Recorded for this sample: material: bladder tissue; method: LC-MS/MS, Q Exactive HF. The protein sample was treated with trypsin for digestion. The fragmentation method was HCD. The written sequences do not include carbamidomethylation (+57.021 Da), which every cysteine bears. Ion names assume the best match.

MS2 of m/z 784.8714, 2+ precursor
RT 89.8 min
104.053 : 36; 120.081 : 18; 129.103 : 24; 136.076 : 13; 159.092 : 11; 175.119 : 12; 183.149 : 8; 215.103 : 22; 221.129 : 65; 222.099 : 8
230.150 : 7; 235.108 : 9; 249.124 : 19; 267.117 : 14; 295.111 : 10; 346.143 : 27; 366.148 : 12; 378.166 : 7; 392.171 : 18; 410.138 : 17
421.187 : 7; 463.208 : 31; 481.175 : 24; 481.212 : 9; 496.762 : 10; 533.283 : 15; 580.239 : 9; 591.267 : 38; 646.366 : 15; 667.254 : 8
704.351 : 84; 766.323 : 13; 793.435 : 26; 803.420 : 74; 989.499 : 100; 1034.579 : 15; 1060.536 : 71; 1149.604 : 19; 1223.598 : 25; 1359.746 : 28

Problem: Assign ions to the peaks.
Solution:
y8	989.50
y6	704.35
y7	803.42
y9	1060.54
y5	591.27
Imm-M	104.05
y4	463.21
b3	346.14
y10	1223.60
DMYA internal	481.18
b2	215.10
y3	392.17
DMY internal	410.14
MY-CO internal	267.12
Imm-Y	136.08
b6	766.32
MYA internal	366.15
y1	175.12
Imm-W	159.09
MY internal	295.11
b5	580.24
YA internal	235.11
YAW internal	421.19

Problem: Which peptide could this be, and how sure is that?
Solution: VDMYAWVLQAGCR (prob. 99%)

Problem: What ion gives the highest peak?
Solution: m/z 989.499 is assigned as y8, that is, the last 8 residues (WVLQAGCR), charge 1+.